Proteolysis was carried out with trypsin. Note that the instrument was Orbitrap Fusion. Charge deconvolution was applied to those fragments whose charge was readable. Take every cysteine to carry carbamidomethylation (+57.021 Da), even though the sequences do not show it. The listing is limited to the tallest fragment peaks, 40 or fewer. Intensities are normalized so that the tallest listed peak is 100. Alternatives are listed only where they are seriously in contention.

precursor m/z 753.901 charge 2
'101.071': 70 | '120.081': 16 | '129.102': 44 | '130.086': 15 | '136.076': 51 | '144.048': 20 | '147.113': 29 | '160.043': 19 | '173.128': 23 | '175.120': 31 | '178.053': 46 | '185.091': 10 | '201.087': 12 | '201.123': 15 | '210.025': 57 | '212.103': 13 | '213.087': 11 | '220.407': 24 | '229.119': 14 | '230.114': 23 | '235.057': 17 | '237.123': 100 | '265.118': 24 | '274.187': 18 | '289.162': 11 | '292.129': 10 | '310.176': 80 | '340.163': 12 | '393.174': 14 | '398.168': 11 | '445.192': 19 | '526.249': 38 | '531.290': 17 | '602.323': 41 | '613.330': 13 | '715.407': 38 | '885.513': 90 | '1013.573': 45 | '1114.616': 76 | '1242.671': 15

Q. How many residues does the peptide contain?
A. It contains 13 residues.

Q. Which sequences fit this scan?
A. TYQTQGLLAQEVR
ID confidence: 99%
Other contenders: -

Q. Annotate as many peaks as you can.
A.
101.07	immonium Q
136.08	immonium Y
175.12	y1
201.12	int EV-CO
212.10	int QT-H2O
229.12	int EV
230.11	int QT
237.12	a2
265.12	b2
274.19	y2
292.13	int YQ
393.17	b3
531.29	y4
602.32	y5
613.33	y11-NH3(2+)
715.41	y6
885.51	y8
1013.57	y9
1114.62	y10
1242.67	y11

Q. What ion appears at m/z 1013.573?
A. Peak at m/z 1013.573, assigned y9: the last 9 residues (QGLLAQEVR), charge 1+.